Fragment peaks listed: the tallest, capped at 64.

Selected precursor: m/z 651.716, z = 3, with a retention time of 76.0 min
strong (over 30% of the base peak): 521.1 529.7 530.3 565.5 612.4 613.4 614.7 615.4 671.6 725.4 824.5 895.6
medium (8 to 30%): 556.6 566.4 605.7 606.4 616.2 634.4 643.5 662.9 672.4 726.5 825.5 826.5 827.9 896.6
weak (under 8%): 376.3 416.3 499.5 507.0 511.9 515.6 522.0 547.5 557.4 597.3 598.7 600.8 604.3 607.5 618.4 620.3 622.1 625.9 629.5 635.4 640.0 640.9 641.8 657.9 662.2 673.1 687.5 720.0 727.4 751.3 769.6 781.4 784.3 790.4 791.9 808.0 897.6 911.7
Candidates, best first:
  K[TMT6plex]EQTADGVAVIPVLQR (high)
Modified residues: a TMT 6/10/11-plex tag on K1
Matched intensity: 66%
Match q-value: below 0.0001
Protein: ADP-sugar pyrophosphatase (NUDT5, Q9UKK9)
Protein positions: 55-70
Protein's organism: Homo sapiens
Stretches of unproven order: K1-Q3, T4-V8, L14-R16
Ions assigned: y3 = 416.3, y5 = 612.4, y6 = 725.4, y7 = 824.5, y8 = 895.6, b3 = 615.4, b8++ = 529.7, b9++ = 565.5, b10++ = 614.7, b11++ = 671.6, b12++ = 720.0, b10-H2O++ = 605.7, b11-NH3++ or b11-H2O++ = 662.9, y5 iso1 = 613.4, b3 iso1 = 616.2, y6 iso1 = 726.5, y7 iso1 = 825.5

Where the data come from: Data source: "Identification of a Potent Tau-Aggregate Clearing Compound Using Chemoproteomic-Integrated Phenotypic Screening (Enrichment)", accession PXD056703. Source species: Homo sapiens. Chemoproteomic target identification for a tau-aggregate clearing compound: SH-SY5Y cells were treated with photoaffinity/alkyne probe compounds with or without excess competitor compound, and probe-labelled proteins were enriched and quantified by TMT multiplexing. The study aims to find the protein targets (e.g. ER thioredoxin-domain proteins) that mediate tau aggregate clearance. Sample conditions: strain: SH-SY5Y; material: cell lysate; extract: streptavidin enrichment of probe-labelled proteins. Proteins were cut into peptides with trypsin. The spectra come from Orbitrap Fusion Lumos, and fragmentation was by CID. Fragment tolerance: 0.5 m/z.